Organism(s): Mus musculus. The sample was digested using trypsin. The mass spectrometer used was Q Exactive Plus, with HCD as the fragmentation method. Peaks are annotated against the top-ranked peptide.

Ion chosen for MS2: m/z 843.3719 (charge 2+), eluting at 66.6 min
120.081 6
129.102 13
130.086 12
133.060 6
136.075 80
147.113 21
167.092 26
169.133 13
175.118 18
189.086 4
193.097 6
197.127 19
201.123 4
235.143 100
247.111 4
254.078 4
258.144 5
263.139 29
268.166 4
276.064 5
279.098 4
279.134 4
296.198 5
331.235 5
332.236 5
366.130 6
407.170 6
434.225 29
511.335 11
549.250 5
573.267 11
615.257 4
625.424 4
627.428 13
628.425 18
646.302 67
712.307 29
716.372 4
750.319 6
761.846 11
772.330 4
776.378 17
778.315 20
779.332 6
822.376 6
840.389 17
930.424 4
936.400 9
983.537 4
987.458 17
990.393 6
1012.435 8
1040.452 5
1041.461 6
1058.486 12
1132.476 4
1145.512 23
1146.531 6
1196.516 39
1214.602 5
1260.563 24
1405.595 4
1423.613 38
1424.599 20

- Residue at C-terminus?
  Lysine [K].

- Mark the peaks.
  y1 +K	147.113
y4 +TGE	434.225
y5 +D	549.250
y6 +P	646.302
y7 +H(+57.02)	840.389
y8 +F	987.458
y9 +A	1058.486
y10 +S	1145.512
y10^2	573.267
y11 +D	1260.563
y12 +Y	1423.613
y12^2	712.307
y13^2 +V	761.846
b2 +YV	263.139
b8	1040.452
y1-H2O	129.102
y1-NH3	130.086
y2-H2O	258.144
y7-H2O	822.376
y9-NH3	1041.461
y12-H2O	1405.595
a2	235.143
YD internal	279.098
YDS internal	366.130
H(+57.02)PD internal	407.170
F immonium	120.081
Y immonium	136.075

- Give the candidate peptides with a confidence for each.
  1. YVYDSAFH(+57.02)PDTGEK, fairly confident

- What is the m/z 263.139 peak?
  m/z 263.139 corresponds to b2, i.e. the first 2 residues (YV), charge 1+.